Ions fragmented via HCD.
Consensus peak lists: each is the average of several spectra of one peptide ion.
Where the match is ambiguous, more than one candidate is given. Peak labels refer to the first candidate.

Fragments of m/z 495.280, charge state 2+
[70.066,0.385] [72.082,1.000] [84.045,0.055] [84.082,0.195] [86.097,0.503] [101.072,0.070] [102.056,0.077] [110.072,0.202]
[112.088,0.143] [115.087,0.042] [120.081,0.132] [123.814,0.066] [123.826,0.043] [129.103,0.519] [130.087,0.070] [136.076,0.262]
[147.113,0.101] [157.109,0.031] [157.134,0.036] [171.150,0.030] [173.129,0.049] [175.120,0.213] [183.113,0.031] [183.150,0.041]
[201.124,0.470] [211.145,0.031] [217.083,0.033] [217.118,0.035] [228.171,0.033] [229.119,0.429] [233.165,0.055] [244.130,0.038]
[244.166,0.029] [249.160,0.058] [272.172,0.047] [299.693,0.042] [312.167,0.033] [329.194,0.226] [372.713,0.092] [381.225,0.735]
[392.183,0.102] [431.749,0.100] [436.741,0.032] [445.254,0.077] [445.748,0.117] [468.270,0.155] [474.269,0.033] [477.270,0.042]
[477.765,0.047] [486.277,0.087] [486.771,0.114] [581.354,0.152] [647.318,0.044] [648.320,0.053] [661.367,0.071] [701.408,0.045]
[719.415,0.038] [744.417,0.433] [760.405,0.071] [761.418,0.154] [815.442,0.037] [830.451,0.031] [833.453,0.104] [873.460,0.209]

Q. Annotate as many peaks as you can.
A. 72.082: immonium V | 381.225: y6(2+) | 86.097: immonium L/I | 201.124: a2 | 744.417: y6-17 | 229.119: b2 | 70.066: immonium P | 136.076: immonium Y | 329.194: y3 | 175.120: y1 | 873.460: y7-17 | 468.270: y4-17 | 581.354: y5-17 | 112.088: immonium R-17 | 445.748: y7(2+) | 486.771: p-17(2+) | 392.183: b3 | 372.713: y6-17(2+) | 486.277: p-18(2+) | 102.056: immonium E | 661.367: b5 | 84.045: immonium E-18 | 272.172: y2 | 299.693: y5(2+) | 815.442: b7 | 312.167: y3-17 | 436.741: y7-18(2+) | 157.109: y1-18

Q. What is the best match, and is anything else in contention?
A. VEYIRGPR
Posterior probability: 0.99